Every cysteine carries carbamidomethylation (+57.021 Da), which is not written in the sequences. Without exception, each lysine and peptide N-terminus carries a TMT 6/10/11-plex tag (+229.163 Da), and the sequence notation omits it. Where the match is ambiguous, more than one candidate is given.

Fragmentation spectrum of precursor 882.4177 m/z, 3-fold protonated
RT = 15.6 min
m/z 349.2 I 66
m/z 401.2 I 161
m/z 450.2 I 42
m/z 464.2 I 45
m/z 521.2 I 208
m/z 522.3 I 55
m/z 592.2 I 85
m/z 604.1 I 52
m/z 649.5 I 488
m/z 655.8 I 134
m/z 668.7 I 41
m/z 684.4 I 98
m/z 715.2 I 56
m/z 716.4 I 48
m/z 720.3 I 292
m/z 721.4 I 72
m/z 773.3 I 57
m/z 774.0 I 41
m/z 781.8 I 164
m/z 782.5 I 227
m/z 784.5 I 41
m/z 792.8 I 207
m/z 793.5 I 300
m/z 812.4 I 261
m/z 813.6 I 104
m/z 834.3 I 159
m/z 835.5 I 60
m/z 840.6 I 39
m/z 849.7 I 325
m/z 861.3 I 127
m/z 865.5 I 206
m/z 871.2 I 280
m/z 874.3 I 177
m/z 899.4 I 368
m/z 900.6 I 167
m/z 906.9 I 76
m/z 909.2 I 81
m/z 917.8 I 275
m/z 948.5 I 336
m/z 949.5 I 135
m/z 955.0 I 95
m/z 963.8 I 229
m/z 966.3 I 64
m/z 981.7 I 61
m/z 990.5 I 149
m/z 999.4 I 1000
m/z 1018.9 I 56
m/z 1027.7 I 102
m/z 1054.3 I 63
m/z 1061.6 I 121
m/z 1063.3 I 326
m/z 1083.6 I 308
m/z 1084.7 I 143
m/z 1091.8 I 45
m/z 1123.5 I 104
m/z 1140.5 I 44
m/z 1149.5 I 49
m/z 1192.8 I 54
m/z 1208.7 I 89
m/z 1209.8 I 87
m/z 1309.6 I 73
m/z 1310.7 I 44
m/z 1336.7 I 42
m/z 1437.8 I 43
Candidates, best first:
1. GNPGEQSPSPEQFINNAGAGDSSR 0.99
PTMs: only the fixed ones
Formula: C106[13C]4H170N33[15N]O42
Precursor error: -0.1 ppm
Intensity explained: 73%
Bond coverage: 17 of 23
From protein: Centrosomal protein of 41 kDa (CEP41, Q9BYV8)
Organism: Homo sapiens
What each peak is:
  349.2 y3
  401.2 b2
  464.2 y4
  521.2 y5
  522.3 y5 iso1
  592.2 y6
  649.5 y7
  668.7 y13^2
  684.4 b5
  720.3 y8
  721.4 y8 iso1
  781.8 y15^2
  792.8 b13^2
  812.4 b6
  834.3 y9
  840.6 b14-18^2
  849.7 b14^2
  874.3 y17^2
  899.4 b7
  900.6 b7 iso1
  917.8 y18^2
  948.5 y10
  949.5 y10 iso1
  963.8 b16^2
  981.7 y19^2
  999.4 b17^2
  1027.7 b18^2
  1061.6 y11
  1063.3 b19^2
  1083.6 b9
  1084.7 b9 iso1
  1091.8 b20^2
  1123.5 y22^2
  1192.8 b22^2
  1208.7 y12
  1309.6 b11
  1310.7 b11 iso1
  1336.7 y13
  1437.8 b12

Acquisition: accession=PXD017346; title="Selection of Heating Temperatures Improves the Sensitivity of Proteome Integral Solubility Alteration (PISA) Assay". The biological material was derived from Homo sapiens. The sample: material: cell line lysate. The enzyme used for digestion was trypsin. Tandem mass spectra were obtained on Orbitrap Fusion by means of CID fragmentation. Expect fragment mass errors of up to 0.5 m/z.